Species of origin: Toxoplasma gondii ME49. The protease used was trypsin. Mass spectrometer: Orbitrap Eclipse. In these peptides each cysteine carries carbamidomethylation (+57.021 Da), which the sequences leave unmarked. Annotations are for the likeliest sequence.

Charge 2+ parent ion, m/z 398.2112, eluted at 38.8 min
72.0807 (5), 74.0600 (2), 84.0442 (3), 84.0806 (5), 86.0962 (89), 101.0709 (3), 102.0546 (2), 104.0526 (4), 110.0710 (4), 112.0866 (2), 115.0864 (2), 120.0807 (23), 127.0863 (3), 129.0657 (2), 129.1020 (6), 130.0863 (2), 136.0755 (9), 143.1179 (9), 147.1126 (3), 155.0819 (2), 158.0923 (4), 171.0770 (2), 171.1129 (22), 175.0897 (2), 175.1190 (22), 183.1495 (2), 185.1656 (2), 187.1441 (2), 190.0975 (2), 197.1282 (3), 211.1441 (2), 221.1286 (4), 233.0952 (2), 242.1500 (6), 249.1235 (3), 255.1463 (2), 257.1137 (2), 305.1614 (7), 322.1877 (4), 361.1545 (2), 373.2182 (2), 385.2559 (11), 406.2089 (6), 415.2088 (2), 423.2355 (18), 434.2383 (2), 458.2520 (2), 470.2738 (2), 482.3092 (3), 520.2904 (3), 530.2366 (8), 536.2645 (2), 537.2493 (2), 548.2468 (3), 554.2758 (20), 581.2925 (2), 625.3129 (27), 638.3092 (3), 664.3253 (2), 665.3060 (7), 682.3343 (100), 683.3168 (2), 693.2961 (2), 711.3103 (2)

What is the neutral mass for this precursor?
The m/z less the proton mass (1.00728), all multiplied by 2, is 794.408 Da.

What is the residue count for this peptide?
It contains 7 residues.

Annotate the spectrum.
682.33 y6+
86.10 immonium L/I
625.31 y5+
120.08 immonium F
171.11 b2+
175.12 y1+
554.28 y4+
423.24 y3+
143.12 a2+
305.16 y2-NH3+
665.31 y6-NH3+
242.15 b3+
406.21 y3-NH3+
322.19 y2+
104.05 immonium M
158.09 y1-NH3+
221.13 internal TF-CO
249.12 internal TF
101.07 internal GA-CO
537.25 y4-NH3+
112.09 immonium R-NH3
361.15 internal GAMT
664.33 y6-H2O+
129.07 internal GA
233.10 internal MT
74.06 immonium T
536.26 y4-H2O+

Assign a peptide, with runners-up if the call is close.
LGAMTFR, 99%

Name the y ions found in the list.
y1, y2, y3, y4, y5 and y6.

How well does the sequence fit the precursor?
Against the calculated m/z of 398.2127, the error is -3.8 ppm.

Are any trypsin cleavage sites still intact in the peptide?
No, none.